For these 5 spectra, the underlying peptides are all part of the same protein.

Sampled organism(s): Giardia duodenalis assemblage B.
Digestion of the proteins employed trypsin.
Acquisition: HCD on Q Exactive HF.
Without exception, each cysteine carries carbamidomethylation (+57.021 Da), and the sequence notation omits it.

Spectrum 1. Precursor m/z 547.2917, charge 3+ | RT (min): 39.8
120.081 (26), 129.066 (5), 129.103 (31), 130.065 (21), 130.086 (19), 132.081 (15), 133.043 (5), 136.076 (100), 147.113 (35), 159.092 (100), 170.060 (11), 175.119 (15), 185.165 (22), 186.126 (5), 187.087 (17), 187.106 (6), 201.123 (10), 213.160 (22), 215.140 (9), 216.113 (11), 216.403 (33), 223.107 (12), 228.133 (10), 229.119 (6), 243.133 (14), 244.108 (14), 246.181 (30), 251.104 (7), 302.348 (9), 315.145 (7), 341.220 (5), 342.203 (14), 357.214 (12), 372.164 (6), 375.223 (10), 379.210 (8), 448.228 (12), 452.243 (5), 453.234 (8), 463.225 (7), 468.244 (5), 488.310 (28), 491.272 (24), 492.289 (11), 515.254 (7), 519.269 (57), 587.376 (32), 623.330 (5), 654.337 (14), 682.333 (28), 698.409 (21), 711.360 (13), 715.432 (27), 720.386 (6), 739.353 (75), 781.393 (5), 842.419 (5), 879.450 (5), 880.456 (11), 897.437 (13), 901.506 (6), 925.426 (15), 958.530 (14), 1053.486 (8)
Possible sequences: {"RYQAYGWQVLEVK": 0.99}
Matched peaks: 136.076 imm. Y, 159.092 imm. W, 739.353 b6, 519.269 b4, 147.113 y1, 587.376 y5, 129.103 y1-H2O, 246.181 y2, 488.310 y4, 682.333 b5, 715.432 y6, 491.272 a4, 185.165 int(VL-CO), 213.160 int(VL), 698.409 y6-NH3, 130.086 y1-NH3, 925.426 b7, 342.203 int(VLE), 243.133 int(LE), 244.108 int(GW), 958.530 y8, 654.337 a5, 711.360 a6, 897.437 a7, 448.228 b3, 357.214 y3-H2O, 216.113 int(GW-CO), 375.223 y3, 201.123 int(EV-CO), 228.133 int(QV), 215.140 int(LE-CO), 1053.486 b8, 463.225 b7++, 315.145 int(WQ), 229.119 int(EV), 372.164 int(GWQ), 901.506 y7, 341.220 int(QVL)

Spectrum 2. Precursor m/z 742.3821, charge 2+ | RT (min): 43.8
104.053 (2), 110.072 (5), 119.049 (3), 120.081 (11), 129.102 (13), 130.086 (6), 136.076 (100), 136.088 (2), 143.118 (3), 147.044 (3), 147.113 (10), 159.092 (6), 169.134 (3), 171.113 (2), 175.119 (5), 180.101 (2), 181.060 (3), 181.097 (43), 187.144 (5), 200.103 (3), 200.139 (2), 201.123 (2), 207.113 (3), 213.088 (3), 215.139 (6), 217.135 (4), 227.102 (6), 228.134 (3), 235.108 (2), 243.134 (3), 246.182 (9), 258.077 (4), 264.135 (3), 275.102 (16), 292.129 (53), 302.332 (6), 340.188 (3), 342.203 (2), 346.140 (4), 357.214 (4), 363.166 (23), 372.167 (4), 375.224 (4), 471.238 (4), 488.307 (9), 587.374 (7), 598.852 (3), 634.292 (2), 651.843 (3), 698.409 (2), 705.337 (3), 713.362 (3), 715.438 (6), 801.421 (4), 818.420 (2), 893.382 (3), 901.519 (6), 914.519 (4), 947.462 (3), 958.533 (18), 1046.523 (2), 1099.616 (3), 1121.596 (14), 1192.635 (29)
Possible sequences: {"YQAYGWQVLEVK": 0.99}
Matched peaks: 136.076 imm. Y, 292.129 b2, 1192.635 y10, 363.166 b3, 958.533 y8, 275.102 b2-NH3, 1121.596 y9, 129.102 y1-H2O, 147.113 y1, 488.307 y4, 246.182 y2, 587.374 y5, 715.438 y6, 215.139 int(LE-CO), 901.519 y7, 159.092 imm. W, 130.086 y1-NH3, 372.167 int(GWQ), 471.238 int(GWQV), 375.224 y3, 357.214 y3-H2O, 346.140 b3-NH3, 243.134 int(LE), 228.134 int(QV), 264.135 a2, 200.103 int(QA), 651.843 y11-H2O++, 207.113 int(AY-CO), 698.409 y6-NH3, 235.108 int(AY), 342.203 int(VLE), 200.139 int(QV-CO)

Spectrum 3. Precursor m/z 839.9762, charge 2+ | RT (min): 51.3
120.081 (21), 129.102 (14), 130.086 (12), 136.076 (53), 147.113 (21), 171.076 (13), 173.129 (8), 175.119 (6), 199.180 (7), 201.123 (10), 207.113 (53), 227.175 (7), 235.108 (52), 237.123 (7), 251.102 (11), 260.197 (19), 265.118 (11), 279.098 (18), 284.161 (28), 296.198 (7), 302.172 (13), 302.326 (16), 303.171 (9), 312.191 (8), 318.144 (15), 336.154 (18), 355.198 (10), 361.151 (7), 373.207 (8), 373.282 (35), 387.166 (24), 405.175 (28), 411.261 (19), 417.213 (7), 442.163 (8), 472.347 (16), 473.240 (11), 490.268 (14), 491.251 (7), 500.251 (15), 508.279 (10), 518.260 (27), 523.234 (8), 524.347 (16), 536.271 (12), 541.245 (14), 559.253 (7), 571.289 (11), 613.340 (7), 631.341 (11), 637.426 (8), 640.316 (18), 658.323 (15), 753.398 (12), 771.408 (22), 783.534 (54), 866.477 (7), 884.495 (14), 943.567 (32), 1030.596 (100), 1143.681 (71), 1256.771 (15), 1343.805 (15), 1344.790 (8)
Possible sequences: {"AYTSLLSCPTLVIIK": 0.99}
Matched peaks: 1030.596 y9, 1143.681 y10, 783.534 y7, 136.076 imm. Y, 207.113 a2, 235.108 b2, 373.282 y3, 943.567 y8, 284.161 int(TSL-H2O), 405.175 b4-H2O, 518.260 b5-H2O, 147.113 y1, 260.197 y2, 411.261 int(PTLV), 336.154 b3, 524.347 int(PTLVI), 472.347 y4, 1343.805 y12, 318.144 b3-H2O, 1256.771 y11, 129.102 y1-H2O, 302.172 int(TSL), 536.271 b5, 130.086 y1-NH3, 631.341 b6-H2O, 265.118 int(YT), 508.279 a5, 201.123 int(SL), 637.426 int(PTLVII), 173.129 int(SL-CO), 312.191 int(PTL), 227.175 int(LL), 199.180 int(LL-CO), 237.123 int(YT-CO)

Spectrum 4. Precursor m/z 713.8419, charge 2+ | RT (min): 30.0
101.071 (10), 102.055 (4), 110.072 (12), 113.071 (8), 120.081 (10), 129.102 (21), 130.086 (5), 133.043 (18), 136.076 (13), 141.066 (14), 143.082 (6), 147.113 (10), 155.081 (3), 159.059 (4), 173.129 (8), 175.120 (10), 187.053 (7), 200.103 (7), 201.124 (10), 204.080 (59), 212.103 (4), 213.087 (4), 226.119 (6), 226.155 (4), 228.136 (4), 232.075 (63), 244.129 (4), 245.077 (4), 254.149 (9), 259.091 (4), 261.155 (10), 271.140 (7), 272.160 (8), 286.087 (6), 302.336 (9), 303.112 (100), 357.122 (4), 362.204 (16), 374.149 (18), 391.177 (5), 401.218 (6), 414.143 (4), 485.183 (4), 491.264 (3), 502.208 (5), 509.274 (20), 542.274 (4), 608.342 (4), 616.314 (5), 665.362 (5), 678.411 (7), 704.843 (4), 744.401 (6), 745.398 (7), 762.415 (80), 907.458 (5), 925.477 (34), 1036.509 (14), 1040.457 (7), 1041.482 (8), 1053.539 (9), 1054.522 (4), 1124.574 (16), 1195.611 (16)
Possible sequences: {"CAAAQYPGVFTNK": 0.99}
Matched peaks: 303.112 b3, 762.415 y7, 232.075 b2, 204.080 a2, 925.477 y8, 129.102 y1-H2O, 509.274 y4, 133.043 a1, 374.149 b4, 1124.574 y10, 1195.611 y11, 362.204 y3, 1036.509 y9-NH3, 136.076 imm. Y, 147.113 y1, 261.155 y2, 120.081 imm. F, 101.071 imm. Q, 1053.539 y9, 254.149 int(PGV), 271.140 int(AAQ), 200.103 int(AQ), 744.401 y7-H2O, 143.082 int(AA), 401.218 int(PGVF), 665.362 y6, 502.208 b5, 130.086 y1-NH3, 244.129 y2-NH3, 485.183 b5-NH3, 704.843 precursor-H2O++, 608.342 y5, 155.081 int(PG), 491.264 y4-H2O

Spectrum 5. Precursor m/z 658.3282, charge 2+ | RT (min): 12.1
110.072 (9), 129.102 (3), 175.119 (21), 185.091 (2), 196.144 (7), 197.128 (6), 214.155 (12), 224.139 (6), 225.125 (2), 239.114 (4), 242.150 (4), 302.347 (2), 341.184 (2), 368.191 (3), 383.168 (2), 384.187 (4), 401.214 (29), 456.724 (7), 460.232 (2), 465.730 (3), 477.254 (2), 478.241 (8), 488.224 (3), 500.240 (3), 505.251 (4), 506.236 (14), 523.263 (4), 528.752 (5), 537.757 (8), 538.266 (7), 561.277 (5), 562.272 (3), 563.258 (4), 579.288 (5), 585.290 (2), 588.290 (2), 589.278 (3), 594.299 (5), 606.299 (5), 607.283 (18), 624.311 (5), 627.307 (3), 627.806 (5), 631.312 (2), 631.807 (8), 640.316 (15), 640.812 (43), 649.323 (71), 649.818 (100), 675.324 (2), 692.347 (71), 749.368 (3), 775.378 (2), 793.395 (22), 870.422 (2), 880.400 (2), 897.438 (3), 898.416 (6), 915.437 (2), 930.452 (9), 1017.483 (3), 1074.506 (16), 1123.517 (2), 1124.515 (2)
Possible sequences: {"QLGSHTPGHPER": 0.99}
Matched peaks: 649.818 precursor-NH3++, 649.323 precursor-H2O++, 692.347 y6, 401.214 y3, 793.395 y7, 175.119 y1, 607.283 b6-NH3, 1074.506 y10, 506.236 b5-NH3, 214.155 a2, 930.452 y8, 110.072 imm. H, 537.757 y10++, 456.724 y8-H2O++, 224.139 b2-H2O, 898.416 b9-NH3, 606.299 b6-H2O, 624.311 b6, 528.752 y10-H2O++, 594.299 y11++, 242.150 b2, 239.114 int(HT), 505.251 b5-H2O, 384.187 y3-NH3, 523.263 b5, 465.730 y8++, 500.240 y9-H2O++, 368.191 b4-H2O, 562.272 b11-H2O++, 897.438 b9-H2O, 1017.483 y9, 1124.515 b11-NH3, 225.125 b2-NH3, 585.290 y11-H2O++, 775.378 y7-H2O, 1123.517 b11-H2O, 383.168 int(GSHT), 915.437 b9, 675.324 y6-NH3

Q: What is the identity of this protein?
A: Transketolase (QR46_3322, A0A132NRR6).

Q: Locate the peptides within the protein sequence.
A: QLGSHTPGHPER (94-105), CAAAQYPGVFTNK (134-146), RYQAYGWQVLEVK (202-214), YQAYGWQVLEVK (203-214), AYTSLLSCPTLVIIK (230-244).

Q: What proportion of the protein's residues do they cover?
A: Coverage = 53/719 residues = 7%.